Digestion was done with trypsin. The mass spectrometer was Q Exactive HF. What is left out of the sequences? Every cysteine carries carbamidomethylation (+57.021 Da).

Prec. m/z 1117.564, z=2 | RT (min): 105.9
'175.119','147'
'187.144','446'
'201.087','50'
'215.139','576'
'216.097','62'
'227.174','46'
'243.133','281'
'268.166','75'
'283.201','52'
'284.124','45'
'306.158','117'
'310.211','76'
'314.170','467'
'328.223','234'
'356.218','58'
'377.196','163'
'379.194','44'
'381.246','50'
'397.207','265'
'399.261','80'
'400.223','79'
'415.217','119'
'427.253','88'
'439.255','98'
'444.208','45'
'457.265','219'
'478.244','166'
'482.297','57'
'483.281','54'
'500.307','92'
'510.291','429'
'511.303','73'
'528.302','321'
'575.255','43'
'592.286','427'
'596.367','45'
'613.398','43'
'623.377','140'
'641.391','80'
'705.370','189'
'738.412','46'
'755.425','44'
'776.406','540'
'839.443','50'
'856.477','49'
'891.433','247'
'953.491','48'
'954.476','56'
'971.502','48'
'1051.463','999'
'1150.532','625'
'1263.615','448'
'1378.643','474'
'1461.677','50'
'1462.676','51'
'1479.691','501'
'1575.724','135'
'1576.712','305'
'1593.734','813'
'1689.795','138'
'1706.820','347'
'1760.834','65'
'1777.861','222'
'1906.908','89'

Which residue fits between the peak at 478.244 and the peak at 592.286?
The separation is 114.042, consistent with asparagine (N) at residue mass 114.043.

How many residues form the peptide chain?
It contains 20 residues.

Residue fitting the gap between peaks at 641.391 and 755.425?
Observed 114.034, residue mass 114.043, matched to asparagine (N).

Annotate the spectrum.
m/z 175.119: y1
m/z 306.158: y2
m/z 377.196: y3
m/z 478.244: y4
m/z 592.286: y5
m/z 705.370: y6
m/z 776.406: y7
m/z 891.433: y8
m/z 1051.463: y9
m/z 1150.532: y10
m/z 1263.615: y11
m/z 1378.643: y12
m/z 1479.691: y13
m/z 1593.734: y14
m/z 1706.820: y15
m/z 1777.861: y16
m/z 1906.908: y17
m/z 215.139: b2
m/z 328.223: b3
m/z 457.265: b4
m/z 528.302: b5
m/z 641.391: b6
m/z 755.425: b7
m/z 856.477: b8
m/z 971.502: b9
m/z 575.255: y5-NH3
m/z 1461.677: y13-H2O
m/z 1462.676: y13-NH3
m/z 1575.724: y14-H2O
m/z 1576.712: y14-NH3
m/z 1689.795: y15-NH3
m/z 1760.834: y16-NH3
m/z 310.211: b3-H2O
m/z 439.255: b4-H2O
m/z 510.291: b5-H2O
m/z 623.377: b6-H2O
m/z 839.443: b8-NH3
m/z 953.491: b9-H2O
m/z 954.476: b9-NH3
m/z 187.144: a2
m/z 500.307: a5
m/z 201.087: int(EA)
m/z 216.097: int(NT)
m/z 227.174: int(IL)
m/z 243.133: int(LE)
m/z 314.170: int(LEA)
m/z 356.218: int(ILE)
m/z 427.253: int(ILEA)
m/z 444.208: int(LNTD)

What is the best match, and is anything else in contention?
TILEALNTDLVCDAINTAMR (confidence 99%)

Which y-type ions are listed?
y1, y2, y3, y4, y5, y6, y7, y8, y9, y10, y11, y12, y13, y14, y15, y16 and y17.

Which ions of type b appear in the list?
b2, b3, b4, b5, b6, b7, b8 and b9.

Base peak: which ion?
m/z 1051.463: y9, the last 9 residues (CDAINTAMR), charge 1+.